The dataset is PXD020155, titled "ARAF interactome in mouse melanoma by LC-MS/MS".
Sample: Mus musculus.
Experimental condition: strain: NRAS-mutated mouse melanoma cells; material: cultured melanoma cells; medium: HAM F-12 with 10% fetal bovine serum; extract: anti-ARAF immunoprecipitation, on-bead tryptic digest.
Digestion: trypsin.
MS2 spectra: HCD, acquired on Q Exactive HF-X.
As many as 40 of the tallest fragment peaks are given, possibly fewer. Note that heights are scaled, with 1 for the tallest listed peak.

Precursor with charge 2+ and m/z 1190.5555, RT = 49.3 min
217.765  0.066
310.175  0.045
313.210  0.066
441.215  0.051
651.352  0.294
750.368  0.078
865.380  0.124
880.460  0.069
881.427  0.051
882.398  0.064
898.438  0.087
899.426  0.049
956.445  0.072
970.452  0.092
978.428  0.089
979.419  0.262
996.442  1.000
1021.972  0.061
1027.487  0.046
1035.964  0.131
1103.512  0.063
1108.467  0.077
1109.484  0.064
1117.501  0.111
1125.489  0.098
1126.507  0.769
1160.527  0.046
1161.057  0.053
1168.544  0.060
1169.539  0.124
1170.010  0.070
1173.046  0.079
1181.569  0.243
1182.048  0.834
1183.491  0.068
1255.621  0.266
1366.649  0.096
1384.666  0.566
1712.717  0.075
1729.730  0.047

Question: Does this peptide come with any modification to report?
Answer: The answer is no.

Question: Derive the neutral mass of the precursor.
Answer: Neutral mass = 2 × (m/z − 1.00728) = 2379.096 Da.

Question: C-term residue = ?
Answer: K (lysine).

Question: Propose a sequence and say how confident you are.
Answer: RRGHNEMDEPMFTQPLMYK (firm)

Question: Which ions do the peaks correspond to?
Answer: 310.175 is y2; 313.210 is b2; 441.215 is y3; 651.352 is y5; 750.368 is b6; 865.380 is b14++; 880.460 is y7; 881.427 is b7; 970.452 is b16++; 978.428 is b8-H2O; 979.419 is b8-NH3; 996.442 is b8; 1035.964 is b17++; 1103.512 is y18-H2O++; 1108.467 is b9-NH3; 1117.501 is b18++; 1125.489 is b9; 1181.569 is precursor-H2O++; 1182.048 is precursor-NH3++; 1255.621 is y10; 1366.649 is y11-H2O; 1384.666 is y11; 1712.717 is b14-NH3; 1729.730 is b14